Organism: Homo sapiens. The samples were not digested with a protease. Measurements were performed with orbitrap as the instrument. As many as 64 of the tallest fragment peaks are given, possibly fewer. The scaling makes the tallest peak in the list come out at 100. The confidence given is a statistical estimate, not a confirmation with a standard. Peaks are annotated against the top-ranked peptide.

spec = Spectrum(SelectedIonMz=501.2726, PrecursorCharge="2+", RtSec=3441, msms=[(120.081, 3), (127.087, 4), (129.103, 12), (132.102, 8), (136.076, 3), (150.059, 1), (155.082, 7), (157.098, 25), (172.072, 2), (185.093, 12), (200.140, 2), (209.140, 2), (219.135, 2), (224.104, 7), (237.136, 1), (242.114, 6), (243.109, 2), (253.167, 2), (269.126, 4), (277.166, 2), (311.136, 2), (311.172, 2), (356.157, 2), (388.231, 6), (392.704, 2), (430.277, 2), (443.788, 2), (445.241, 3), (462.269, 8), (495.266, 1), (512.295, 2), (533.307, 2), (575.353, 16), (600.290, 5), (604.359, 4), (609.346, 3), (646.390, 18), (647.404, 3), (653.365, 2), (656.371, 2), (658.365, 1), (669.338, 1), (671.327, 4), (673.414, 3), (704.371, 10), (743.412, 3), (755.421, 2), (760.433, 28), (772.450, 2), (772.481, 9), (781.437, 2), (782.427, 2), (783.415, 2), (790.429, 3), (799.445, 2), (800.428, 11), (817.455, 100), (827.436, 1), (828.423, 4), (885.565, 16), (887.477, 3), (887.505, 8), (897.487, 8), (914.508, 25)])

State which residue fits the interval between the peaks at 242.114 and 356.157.
Delta = 114.043; match: asparagine (N) (residue mass 114.043).

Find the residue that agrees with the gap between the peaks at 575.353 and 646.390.
Measured gap 71.037 versus residue mass 71.037: a match to alanine (A).

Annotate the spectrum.
  132.102 y1 +L
  219.135 y2 +S
  462.269 y4 +RS
  575.353 y5 +L
  646.390 y6 +A
  760.433 y7 +N
  817.455 y8 +G
  914.508 y9 +P
  185.093 b2 +SP
  242.114 b3 +G
  356.157 b4 +N
  783.415 b8
  445.241 y4-NH3
  743.412 y7-NH3
  799.445 y8-H2O
  800.428 y8-NH3
  897.487 y9-NH3
  224.104 b3-H2O
  157.098 a2
  755.421 a8
  127.087 int(PG-CO)
  155.082 int(PG)
  172.072 int(GN)
  243.109 int(GNA)
  269.126 int(PGN)
  609.346 int(PGNALR)

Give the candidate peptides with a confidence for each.
SPGNALRSSL
P(correct): 99%
Other possibilities: n/a

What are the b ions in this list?
b2, b3, b4 and b8.